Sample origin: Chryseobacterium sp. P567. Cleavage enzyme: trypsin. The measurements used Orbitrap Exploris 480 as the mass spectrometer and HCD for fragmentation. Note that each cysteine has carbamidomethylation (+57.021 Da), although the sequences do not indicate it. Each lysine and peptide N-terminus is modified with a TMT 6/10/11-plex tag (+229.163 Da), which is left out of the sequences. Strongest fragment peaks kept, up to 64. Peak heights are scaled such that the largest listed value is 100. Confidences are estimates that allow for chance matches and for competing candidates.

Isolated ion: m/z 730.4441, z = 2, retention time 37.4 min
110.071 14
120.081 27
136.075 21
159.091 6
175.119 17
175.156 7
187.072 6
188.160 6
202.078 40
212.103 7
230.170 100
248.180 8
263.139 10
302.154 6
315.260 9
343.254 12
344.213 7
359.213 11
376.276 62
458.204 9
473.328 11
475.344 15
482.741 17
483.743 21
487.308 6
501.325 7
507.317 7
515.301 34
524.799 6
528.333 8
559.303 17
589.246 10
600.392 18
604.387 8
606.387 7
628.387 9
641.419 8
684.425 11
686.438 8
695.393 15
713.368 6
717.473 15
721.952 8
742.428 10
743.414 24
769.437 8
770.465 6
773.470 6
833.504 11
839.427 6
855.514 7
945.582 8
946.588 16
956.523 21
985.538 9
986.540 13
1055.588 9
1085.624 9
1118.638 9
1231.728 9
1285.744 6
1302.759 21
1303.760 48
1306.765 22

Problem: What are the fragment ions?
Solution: y1 +K (376.276); y2 +V (475.344); y3 +E (604.387); y4 +I (717.473); y6 +LD (945.582); b1 +L (343.254); b3 +GD (515.301); b4 +L (628.387); b5 +D (743.414); b7 +IE (985.538); a1 (315.260); a3 (487.308); a4 (600.392); tag ion (230.170)

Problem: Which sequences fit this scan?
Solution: LGDLDIEVK
Estimated confidence: 99%

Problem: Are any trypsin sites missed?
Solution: The peptide contains none.

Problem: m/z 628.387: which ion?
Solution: m/z 628.387: b4, the first 4 residues (LGDL), charge 1+.

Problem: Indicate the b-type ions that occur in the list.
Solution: b1, b3, b4, b5 and b7.

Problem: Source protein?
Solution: Patatin (EG352_08320, A0AAD1DXX1, Chryseobacterium indologenes), residues 100 to 108 (not unique: other genes encoding it, 1).